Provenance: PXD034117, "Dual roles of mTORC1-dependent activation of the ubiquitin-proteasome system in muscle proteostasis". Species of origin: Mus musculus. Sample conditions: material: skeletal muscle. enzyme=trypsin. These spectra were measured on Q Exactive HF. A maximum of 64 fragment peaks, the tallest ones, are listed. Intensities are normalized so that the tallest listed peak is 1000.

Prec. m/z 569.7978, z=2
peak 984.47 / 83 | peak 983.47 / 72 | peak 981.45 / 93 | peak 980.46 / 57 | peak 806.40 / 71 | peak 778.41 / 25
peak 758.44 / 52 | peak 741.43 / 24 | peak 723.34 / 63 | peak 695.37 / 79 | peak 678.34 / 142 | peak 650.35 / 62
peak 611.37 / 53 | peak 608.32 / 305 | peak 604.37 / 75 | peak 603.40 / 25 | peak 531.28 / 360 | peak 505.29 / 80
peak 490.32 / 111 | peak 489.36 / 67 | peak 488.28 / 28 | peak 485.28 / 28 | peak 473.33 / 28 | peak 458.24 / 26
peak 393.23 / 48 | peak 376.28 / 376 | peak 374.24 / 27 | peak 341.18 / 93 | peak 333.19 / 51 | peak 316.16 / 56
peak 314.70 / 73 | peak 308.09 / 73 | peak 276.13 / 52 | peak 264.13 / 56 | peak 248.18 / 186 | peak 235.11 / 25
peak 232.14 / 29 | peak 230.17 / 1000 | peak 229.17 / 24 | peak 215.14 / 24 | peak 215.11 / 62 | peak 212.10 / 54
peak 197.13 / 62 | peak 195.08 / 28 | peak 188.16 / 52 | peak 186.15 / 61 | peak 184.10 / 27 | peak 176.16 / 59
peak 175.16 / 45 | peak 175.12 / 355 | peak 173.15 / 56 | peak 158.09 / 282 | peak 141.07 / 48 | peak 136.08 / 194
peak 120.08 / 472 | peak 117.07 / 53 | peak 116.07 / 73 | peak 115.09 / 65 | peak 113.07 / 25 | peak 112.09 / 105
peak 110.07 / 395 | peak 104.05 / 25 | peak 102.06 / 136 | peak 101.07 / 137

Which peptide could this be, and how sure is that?
[TMT6plex]-WDFQTGR (0.99)

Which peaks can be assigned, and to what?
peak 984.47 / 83 unknown | peak 983.47 / 72 unknown | peak 981.45 / 93 unknown | peak 980.46 / 57 unknown | peak 806.40 / 71 b4 | peak 778.41 / 25 a4
peak 758.44 / 52 unknown | peak 741.43 / 24 unknown | peak 723.34 / 63 y6 | peak 695.37 / 79 unknown | peak 678.34 / 142 b3 | peak 650.35 / 62 a3
peak 611.37 / 53 unknown | peak 608.32 / 305 y5 | peak 604.37 / 75 unknown | peak 603.40 / 25 unknown | peak 531.28 / 360 b2 | peak 505.29 / 80 unknown
peak 490.32 / 111 unknown | peak 489.36 / 67 unknown | peak 488.28 / 28 unknown | peak 485.28 / 28 unknown | peak 473.33 / 28 unknown | peak 458.24 / 26 unknown
peak 393.23 / 48 unknown | peak 376.28 / 376 unknown | peak 374.24 / 27 unknown | peak 341.18 / 93 unknown | peak 333.19 / 51 y3 | peak 316.16 / 56 y3-NH3
peak 314.70 / 73 unknown | peak 308.09 / 73 unknown | peak 276.13 / 52 unknown | peak 264.13 / 56 unknown | peak 248.18 / 186 unknown | peak 235.11 / 25 unknown
peak 232.14 / 29 y2 | peak 230.17 / 1000 tag ion | peak 229.17 / 24 unknown | peak 215.14 / 24 unknown | peak 215.11 / 62 y2-NH3 | peak 212.10 / 54 unknown
peak 197.13 / 62 unknown | peak 195.08 / 28 unknown | peak 188.16 / 52 unknown | peak 186.15 / 61 unknown | peak 184.10 / 27 unknown | peak 176.16 / 59 unknown
peak 175.16 / 45 unknown | peak 175.12 / 355 y1 | peak 173.15 / 56 unknown | peak 158.09 / 282 y1-NH3 | peak 141.07 / 48 unknown | peak 136.08 / 194 unknown
peak 120.08 / 472 immonium F | peak 117.07 / 53 unknown | peak 116.07 / 73 unknown | peak 115.09 / 65 unknown | peak 113.07 / 25 unknown | peak 112.09 / 105 immonium R-NH3
peak 110.07 / 395 unknown | peak 104.05 / 25 unknown | peak 102.06 / 136 unknown | peak 101.07 / 137 immonium Q

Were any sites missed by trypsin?
No.

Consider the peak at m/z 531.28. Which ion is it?
Peak at m/z 531.28, assigned b2: the first 2 residues (WD), charge 1+.

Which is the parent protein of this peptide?
Pyruvate dehydrogenase phosphatase regulatory subunit, mitochondrial (Pdpr, Q7TSQ8), residues 448 to 454.

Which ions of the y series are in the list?
y1, y2, y3, y5 and y6.